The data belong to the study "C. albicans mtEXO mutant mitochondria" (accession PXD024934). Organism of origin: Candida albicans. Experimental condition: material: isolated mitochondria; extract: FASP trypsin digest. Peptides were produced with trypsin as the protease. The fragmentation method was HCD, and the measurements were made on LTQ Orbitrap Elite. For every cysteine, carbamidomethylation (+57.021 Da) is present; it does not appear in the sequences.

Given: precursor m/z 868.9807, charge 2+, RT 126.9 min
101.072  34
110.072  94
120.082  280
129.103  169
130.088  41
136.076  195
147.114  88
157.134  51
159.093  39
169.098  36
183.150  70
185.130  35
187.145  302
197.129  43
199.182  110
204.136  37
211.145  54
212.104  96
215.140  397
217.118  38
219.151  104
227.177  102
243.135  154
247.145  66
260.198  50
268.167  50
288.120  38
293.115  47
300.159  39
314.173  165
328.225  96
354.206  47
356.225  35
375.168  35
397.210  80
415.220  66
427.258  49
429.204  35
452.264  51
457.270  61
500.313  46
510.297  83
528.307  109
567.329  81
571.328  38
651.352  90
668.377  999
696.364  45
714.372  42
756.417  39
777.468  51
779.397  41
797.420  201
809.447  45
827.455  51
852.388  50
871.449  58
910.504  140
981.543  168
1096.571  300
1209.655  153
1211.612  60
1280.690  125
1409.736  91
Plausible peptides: {"TLLEAIDAIEPPTRPT": 0.99}
Elemental formula: C77H129N19O26
Calculated monoisotopic mass: 1735.9356 Da
Mass error: +6.5 ppm
Explained intensity: 66%
Bond coverage: 12 of 15
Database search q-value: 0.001
Source protein: Elongation factor 1-alpha 1 (TEF1, P0CY35)
Position in protein: 225-240
Organism: Candida albicans
Measured neutral mass: 1735.947 Da
Specificity: one end was not made by the enzyme
Order taken from the database: T1-L2, P12-R14
Fragment assignments:
m/z 157.13: AI-CO internal
m/z 185.13: AI internal
m/z 187.15: a2
m/z 197.13: b2-H2O
m/z 199.18: LL-CO internal
m/z 215.14: b2
m/z 217.12: y2
m/z 227.18: LL internal
m/z 243.14: LE internal
m/z 300.16: AID internal
m/z 314.17: LEA internal
m/z 328.23: b3
m/z 427.26: LLEA internal
m/z 452.26: PPTR internal
m/z 457.27: b4
m/z 500.31: a5
m/z 510.30: b5-H2O
m/z 528.31: b5
m/z 571.33: y5
m/z 651.35: y6-NH3
m/z 668.38: y6
m/z 696.36: y13-H2O(2+)
m/z 756.42: b7
m/z 797.42: y7
m/z 809.45: b15(2+)
m/z 827.46: b8
m/z 910.50: y8
m/z 981.54: y9
m/z 1096.57: y10
m/z 1209.66: y11
m/z 1280.69: y12
m/z 1409.74: y13